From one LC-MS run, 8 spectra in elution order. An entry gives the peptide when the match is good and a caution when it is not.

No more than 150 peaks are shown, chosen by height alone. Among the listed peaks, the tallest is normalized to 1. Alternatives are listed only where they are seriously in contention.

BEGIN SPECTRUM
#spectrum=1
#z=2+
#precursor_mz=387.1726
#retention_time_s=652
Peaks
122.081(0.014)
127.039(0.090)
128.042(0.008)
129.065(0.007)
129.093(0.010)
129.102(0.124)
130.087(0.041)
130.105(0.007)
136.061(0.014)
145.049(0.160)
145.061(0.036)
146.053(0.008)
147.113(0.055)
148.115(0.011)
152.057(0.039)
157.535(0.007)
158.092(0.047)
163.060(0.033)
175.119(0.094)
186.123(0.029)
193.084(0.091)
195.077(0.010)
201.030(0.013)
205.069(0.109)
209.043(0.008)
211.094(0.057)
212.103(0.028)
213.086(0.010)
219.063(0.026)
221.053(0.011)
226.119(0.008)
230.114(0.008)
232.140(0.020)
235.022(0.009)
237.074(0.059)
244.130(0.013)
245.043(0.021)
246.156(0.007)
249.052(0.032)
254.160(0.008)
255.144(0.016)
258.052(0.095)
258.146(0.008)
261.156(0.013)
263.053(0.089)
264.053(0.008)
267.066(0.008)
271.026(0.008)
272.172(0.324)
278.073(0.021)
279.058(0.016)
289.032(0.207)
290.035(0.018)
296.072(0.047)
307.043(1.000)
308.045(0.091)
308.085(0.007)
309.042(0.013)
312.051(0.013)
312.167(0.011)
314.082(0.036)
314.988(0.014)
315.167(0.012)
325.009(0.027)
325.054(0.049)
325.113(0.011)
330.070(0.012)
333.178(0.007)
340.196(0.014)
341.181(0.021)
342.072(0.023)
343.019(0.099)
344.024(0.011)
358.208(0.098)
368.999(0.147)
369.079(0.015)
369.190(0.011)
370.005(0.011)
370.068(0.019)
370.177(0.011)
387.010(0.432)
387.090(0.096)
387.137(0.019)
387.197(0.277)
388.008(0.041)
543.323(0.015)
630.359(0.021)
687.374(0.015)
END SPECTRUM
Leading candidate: unknown

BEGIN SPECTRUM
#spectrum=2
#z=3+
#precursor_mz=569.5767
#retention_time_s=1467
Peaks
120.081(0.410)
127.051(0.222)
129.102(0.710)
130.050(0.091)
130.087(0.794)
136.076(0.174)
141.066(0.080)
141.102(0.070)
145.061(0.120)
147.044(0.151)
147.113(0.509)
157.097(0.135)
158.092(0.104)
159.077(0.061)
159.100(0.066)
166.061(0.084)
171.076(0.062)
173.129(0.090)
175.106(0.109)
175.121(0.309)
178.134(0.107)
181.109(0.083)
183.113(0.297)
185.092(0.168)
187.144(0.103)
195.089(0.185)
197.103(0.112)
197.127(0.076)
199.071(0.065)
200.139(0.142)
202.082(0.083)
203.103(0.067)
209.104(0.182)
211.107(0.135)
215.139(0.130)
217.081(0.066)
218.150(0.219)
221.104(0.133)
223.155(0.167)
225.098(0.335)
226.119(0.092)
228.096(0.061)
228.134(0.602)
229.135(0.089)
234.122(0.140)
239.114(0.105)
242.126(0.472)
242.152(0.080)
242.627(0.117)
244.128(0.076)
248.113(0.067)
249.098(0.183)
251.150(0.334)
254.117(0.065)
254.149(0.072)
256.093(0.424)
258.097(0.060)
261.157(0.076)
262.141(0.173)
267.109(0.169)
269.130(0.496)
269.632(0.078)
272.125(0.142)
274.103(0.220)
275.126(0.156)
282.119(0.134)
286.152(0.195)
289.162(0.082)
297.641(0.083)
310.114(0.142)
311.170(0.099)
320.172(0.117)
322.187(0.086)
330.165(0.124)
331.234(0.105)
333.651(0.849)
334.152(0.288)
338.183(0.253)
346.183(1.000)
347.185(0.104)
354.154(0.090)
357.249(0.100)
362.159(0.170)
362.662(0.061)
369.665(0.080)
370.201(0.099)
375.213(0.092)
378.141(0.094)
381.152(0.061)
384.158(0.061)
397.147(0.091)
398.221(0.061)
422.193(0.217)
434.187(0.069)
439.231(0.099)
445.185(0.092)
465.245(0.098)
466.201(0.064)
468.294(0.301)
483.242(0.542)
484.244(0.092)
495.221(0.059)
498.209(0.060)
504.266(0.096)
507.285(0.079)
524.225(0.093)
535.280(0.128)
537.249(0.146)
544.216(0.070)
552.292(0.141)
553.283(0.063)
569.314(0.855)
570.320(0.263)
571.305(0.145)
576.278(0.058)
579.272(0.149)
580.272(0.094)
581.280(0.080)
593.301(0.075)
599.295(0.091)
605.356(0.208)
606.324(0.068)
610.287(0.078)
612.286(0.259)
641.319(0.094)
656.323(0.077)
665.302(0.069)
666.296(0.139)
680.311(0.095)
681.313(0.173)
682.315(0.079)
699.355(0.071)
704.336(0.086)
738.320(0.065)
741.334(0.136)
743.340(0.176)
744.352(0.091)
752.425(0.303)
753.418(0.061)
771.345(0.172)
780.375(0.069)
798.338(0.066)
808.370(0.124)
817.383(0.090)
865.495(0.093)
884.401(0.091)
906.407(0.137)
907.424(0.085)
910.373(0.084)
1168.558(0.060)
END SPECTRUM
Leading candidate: no reliable match

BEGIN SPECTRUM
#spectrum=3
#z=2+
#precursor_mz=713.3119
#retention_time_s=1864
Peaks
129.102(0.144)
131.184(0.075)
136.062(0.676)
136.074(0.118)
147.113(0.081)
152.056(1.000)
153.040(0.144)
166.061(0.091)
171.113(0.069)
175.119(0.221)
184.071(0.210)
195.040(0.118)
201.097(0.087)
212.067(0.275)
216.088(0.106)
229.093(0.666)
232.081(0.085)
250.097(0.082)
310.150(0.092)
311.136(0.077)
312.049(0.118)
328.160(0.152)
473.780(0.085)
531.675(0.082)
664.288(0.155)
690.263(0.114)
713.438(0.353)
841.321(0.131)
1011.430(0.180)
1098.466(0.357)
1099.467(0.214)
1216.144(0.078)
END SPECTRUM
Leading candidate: no confident match

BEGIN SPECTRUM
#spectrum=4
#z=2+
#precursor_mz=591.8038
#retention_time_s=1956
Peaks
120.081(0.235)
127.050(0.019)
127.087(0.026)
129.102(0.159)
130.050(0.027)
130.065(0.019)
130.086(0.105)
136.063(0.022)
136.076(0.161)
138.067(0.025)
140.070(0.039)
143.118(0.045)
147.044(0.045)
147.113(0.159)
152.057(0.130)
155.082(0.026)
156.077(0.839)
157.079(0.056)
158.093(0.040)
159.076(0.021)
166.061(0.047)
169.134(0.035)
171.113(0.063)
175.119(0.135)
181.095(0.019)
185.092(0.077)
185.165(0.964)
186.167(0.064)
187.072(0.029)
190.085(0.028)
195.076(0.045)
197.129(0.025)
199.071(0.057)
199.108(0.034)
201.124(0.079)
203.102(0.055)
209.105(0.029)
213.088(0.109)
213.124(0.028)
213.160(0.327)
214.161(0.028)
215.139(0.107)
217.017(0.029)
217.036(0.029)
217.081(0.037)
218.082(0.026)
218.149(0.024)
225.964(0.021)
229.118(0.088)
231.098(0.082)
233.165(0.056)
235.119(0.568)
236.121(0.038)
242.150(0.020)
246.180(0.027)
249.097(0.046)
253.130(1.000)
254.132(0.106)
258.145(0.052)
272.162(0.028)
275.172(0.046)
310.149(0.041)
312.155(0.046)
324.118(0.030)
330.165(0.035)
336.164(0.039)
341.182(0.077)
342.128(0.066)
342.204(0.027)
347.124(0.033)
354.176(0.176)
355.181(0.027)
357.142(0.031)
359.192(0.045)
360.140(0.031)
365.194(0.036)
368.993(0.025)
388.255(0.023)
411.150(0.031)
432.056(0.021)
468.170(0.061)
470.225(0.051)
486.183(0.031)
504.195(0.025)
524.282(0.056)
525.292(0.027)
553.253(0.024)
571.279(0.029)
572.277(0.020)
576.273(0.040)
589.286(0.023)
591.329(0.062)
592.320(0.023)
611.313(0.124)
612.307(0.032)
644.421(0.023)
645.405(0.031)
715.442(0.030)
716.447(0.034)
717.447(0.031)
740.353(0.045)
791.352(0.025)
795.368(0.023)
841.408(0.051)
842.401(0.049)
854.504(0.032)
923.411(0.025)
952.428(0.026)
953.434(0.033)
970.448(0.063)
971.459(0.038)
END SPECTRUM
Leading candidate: unassigned

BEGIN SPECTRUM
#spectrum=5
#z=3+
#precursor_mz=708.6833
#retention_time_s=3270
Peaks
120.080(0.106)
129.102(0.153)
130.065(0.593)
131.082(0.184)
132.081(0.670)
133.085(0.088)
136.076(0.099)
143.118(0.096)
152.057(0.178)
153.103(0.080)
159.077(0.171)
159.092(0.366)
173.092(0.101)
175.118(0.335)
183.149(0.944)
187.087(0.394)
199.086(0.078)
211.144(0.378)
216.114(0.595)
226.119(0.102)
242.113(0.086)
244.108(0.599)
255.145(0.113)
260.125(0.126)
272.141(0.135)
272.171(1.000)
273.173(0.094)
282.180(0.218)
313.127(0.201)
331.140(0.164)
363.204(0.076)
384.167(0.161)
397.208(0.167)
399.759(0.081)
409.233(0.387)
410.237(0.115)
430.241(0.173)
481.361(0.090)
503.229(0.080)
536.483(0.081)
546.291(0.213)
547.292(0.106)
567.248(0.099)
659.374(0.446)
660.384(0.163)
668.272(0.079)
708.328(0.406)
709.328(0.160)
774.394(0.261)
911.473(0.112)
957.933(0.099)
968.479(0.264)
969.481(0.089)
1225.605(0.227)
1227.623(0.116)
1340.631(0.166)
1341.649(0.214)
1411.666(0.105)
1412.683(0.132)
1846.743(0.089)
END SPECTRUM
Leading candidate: not identified

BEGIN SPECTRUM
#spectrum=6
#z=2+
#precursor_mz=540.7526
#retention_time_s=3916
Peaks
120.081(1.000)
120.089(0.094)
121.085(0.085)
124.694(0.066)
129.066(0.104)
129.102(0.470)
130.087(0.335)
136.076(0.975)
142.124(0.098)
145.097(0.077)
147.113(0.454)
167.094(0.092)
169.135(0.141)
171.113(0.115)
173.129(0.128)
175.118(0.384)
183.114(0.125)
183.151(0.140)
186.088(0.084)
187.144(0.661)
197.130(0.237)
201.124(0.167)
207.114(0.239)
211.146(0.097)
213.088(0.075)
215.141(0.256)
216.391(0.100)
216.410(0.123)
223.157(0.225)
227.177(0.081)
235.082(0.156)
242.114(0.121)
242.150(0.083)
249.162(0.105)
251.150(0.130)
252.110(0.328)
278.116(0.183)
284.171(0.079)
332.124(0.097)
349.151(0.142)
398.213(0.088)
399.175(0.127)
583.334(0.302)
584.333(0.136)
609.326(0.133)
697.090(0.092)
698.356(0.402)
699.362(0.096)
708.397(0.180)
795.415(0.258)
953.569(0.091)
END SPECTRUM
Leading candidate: no confident match

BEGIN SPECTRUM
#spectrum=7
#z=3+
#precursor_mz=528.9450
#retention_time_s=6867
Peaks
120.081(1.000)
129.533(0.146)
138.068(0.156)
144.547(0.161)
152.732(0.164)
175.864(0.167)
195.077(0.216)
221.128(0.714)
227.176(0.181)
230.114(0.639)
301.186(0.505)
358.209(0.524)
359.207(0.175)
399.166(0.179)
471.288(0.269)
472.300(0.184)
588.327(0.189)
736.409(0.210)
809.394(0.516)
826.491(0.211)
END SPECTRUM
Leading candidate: unassigned

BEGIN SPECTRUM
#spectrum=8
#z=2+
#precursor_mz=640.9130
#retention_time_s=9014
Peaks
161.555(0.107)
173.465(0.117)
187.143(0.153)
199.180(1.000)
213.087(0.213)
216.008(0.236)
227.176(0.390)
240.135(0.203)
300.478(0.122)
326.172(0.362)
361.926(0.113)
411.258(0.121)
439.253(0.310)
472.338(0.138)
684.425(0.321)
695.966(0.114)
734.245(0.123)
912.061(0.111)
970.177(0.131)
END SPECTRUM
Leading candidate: LIASVLPDILVK
Match probability: 60%
What each peak is: 199.180 = a2; 227.176 = b2; 326.172 = int. LPD; 439.253 = int. LPDI; 684.425 = y6

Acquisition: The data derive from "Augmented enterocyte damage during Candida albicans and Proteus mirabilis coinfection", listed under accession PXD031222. Species listed for the study: Candida albicans and Proteus mirabilis HI4320. Sample details: strain: HI4320; medium: KBM cell culture medium; treatment: none (unconditioned medium); time: 5 h. Cleaved with trypsin. Data were collected on Q Exactive HF.